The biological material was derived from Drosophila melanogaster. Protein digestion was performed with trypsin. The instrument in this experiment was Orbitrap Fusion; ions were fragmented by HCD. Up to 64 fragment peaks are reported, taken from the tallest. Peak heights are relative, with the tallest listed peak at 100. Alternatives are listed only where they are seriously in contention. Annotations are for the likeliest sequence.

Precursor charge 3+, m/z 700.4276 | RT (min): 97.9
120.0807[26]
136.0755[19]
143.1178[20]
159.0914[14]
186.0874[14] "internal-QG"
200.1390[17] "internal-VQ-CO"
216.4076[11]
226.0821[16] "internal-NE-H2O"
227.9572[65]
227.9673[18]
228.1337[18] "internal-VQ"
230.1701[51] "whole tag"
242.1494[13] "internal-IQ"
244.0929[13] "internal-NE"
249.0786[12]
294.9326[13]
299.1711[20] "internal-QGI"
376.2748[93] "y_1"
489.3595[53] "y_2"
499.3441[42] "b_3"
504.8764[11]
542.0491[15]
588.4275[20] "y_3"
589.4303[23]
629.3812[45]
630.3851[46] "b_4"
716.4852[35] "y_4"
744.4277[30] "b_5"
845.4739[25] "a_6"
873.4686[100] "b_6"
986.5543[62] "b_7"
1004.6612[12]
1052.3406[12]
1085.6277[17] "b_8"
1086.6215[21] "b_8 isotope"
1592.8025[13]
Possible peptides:
  [+229.1629]-VGIMNELVQGIQVIK[+229.1629] (prob. 0.99)
Precursor error: +0.9 ppm
Explained intensity: 68%
Neutral mass: 2098.261 Da
Order not fixed by the main ion series: V1-I3, Q9-I11